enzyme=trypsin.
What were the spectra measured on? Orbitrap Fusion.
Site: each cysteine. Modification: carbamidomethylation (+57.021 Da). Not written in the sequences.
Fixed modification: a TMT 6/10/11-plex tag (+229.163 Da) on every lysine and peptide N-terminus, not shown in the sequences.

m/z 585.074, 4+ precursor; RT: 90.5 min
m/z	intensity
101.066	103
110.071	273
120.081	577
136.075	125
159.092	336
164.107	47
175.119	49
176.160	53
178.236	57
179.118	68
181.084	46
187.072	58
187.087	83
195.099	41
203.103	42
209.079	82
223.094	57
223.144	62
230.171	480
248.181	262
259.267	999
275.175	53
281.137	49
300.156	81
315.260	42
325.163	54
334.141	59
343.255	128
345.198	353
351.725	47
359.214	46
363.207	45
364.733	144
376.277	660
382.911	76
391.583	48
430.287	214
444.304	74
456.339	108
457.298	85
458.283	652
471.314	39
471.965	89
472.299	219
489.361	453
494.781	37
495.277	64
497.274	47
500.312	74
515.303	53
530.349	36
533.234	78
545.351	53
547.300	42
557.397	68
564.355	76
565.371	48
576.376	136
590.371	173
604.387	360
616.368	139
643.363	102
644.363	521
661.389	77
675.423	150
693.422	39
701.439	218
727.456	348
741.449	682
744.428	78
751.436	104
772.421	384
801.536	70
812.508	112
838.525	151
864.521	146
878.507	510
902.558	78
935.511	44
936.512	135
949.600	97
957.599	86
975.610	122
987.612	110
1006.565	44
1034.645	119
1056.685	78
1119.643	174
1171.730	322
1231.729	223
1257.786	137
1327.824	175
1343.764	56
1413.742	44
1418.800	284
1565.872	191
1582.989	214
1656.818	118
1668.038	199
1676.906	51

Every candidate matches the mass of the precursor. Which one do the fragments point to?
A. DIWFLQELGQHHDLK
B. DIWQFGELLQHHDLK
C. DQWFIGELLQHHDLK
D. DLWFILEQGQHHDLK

Candidate B.

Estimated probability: 99%
Annotation: 741.449 [y4], 376.277 [y1], 458.283 [b2], 120.081 [Imm-F], 644.363 [b3], 878.507 [y5], 230.171 [intact tag], 489.361 [y2], 772.421 [b4], 604.387 [y3], 345.198 [b1], 159.092 [Imm-W], 1418.800 [y10], 110.071 [Imm-H], 430.287 [a2], 1565.872 [y11], 1119.643 [y7], 616.368 [a3], 300.156 [internal-GEL], 744.428 [a4], 495.277 [y6-NH3²⁺], 334.141 [internal-FGE], 187.072 [internal-GE], 1343.764 [y9-H2O], 1676.906 [y12-NH3], 1006.565 [y6], 494.781 [y6-H2O²⁺]